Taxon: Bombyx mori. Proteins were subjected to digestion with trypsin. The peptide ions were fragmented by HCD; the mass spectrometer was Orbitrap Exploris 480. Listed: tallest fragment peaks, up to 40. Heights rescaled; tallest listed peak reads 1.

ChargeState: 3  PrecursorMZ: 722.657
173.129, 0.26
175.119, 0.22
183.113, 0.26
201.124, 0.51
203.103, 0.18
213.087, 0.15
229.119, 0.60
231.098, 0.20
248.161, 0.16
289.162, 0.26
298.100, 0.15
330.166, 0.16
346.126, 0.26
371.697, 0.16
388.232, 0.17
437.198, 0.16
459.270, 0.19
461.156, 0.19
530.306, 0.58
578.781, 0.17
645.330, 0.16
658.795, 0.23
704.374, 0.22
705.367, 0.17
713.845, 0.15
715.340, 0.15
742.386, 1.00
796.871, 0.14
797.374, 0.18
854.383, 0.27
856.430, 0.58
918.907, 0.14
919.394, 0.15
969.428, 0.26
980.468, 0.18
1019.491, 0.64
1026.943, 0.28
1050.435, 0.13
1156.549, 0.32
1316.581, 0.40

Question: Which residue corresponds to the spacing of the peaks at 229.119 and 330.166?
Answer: The match is threonine (T): gap 101.047, residue mass 101.048.

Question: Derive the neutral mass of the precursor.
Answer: 2164.949 Da, the result of (m/z minus 1.00728) times 3.

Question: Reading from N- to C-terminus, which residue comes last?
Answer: Arginine (R)

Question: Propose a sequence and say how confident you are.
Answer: IDTEDYIC[+57.0215]HYNPDAAVGGR, probability 0.99

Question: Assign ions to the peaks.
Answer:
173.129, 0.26 ?
175.119, 0.22 y1
183.113, 0.26 ?
201.124, 0.51 a2
203.103, 0.18 TE-CO internal
213.087, 0.15 PD internal
229.119, 0.60 b2
231.098, 0.20 TE internal
248.161, 0.16 ?
289.162, 0.26 y3
298.100, 0.15 C[+57.0215]H internal
330.166, 0.16 b3
346.126, 0.26 DTE internal
371.697, 0.16 y8++
388.232, 0.17 y4
437.198, 0.16 ?
459.270, 0.19 y5
461.156, 0.19 DTED internal
530.306, 0.58 y6
578.781, 0.17 y11++
645.330, 0.16 y7
658.795, 0.23 y12++
704.374, 0.22 ?
705.367, 0.17 ?
713.845, 0.15 ?
715.340, 0.15 y13++
742.386, 1.00 y8
796.871, 0.14 y14++
797.374, 0.18 y14++ isotope
854.383, 0.27 y15++
856.430, 0.58 y9
918.907, 0.14 y16++
919.394, 0.15 ?
969.428, 0.26 y17++
980.468, 0.18 ?
1019.491, 0.64 y10
1026.943, 0.28 y18++
1050.435, 0.13 ?
1156.549, 0.32 y11
1316.581, 0.40 y12

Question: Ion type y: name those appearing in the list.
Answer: y1, y3, y4, y5, y6, y7, y8, y9, y10, y11, y12, y13, y14, y15, y16, y17 and y18.

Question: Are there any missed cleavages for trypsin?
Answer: Zero.

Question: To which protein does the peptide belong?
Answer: Acrosin (A0A8R1WJ15), residues 289 to 307 (shared; other genes: 1).

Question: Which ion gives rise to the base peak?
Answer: m/z 742.386, ion y8, the last 8 residues (PDAAVGGR), charge 1+.